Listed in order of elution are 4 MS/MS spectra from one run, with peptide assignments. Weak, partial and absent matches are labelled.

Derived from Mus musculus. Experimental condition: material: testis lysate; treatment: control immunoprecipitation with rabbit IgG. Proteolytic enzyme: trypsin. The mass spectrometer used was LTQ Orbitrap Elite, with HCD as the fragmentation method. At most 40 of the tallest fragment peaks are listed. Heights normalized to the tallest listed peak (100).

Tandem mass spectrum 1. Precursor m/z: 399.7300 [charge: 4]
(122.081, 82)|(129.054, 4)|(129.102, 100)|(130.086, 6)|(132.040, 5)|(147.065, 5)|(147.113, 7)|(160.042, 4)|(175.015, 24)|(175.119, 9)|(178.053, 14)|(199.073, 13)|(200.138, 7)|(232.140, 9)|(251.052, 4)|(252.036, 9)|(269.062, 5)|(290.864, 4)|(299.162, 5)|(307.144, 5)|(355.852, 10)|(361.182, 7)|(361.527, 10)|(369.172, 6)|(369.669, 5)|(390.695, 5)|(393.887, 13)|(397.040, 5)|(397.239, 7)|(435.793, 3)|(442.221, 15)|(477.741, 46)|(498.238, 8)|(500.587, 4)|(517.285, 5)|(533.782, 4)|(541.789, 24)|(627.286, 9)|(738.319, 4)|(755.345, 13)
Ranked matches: no reliable match

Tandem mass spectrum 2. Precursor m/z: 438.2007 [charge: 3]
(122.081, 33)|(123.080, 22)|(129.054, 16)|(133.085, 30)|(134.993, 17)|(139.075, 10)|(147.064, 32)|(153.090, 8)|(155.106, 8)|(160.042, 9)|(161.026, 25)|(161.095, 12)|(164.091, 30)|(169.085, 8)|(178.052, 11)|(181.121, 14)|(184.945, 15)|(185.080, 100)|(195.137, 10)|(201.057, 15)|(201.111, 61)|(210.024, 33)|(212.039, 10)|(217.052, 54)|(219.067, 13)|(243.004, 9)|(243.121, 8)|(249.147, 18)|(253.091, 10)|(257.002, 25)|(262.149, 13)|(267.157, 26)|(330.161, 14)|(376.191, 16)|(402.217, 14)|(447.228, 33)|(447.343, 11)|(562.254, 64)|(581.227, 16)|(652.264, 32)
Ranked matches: no peptide assigned

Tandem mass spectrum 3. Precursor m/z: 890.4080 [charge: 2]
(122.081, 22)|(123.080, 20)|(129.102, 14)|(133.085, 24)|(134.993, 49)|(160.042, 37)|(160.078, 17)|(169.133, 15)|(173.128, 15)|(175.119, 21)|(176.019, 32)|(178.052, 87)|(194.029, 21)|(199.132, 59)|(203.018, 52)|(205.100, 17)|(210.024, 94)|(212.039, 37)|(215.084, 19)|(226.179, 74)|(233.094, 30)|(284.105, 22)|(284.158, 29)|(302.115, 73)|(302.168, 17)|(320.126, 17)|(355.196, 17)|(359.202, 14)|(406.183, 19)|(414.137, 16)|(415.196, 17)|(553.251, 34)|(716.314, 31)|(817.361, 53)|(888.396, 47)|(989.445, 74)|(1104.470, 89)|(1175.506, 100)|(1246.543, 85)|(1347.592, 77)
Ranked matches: unidentified

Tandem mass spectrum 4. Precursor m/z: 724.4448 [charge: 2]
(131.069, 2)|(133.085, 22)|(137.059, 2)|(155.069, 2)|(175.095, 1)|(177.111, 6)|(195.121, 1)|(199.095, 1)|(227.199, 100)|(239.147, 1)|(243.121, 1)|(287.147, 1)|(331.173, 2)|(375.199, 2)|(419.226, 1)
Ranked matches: no peptide assigned